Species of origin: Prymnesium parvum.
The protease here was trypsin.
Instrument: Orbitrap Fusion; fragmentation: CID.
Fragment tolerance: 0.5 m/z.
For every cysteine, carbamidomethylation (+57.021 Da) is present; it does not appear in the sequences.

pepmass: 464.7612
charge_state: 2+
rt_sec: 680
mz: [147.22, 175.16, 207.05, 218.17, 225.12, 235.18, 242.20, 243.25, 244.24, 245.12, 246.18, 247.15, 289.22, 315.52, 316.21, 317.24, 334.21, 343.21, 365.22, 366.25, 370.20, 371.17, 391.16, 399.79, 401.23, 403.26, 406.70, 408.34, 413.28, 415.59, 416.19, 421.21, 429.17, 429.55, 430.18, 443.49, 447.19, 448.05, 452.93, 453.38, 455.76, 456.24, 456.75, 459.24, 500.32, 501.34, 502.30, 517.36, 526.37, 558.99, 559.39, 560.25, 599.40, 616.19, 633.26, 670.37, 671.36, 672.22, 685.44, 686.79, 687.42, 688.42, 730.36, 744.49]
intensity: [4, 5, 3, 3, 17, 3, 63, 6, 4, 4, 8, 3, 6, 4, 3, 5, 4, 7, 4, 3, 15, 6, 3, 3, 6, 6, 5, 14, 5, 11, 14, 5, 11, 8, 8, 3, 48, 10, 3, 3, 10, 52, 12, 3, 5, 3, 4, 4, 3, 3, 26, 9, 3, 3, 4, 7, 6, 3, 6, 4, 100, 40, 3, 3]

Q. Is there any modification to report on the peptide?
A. None.

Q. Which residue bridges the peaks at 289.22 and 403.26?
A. It works out to 114.04, which fits asparagine (N) (residue mass 114.04).

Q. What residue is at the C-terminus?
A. Residue: lysine (K).

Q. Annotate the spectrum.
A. {"y_1 +K": 147.22, "y_2 +A": 218.17, "y_3 +A": 289.22, "y_4 +N": 403.26, "y_5 +V": 502.30, "y_6 +G": 559.39, "y_7 +Q": 687.42, "y_8++ +Q": 408.34, "b_2 +IQ": 242.20, "b_3 +Q": 370.20, "b_5 +GV": 526.37, "y_7-NH3": 670.37, "b_2-NH3": 225.12, "precursor-H2O++": 456.24, "y_6 isotope": 560.25, "y_7 isotope": 688.42}

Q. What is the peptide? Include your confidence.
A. IQQGVNAAK
Confidence: high, 99%

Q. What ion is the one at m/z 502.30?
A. Ion: y_5. m/z: 502.30. Corresponds to the last 5 residues (VNAAK), charge 1+.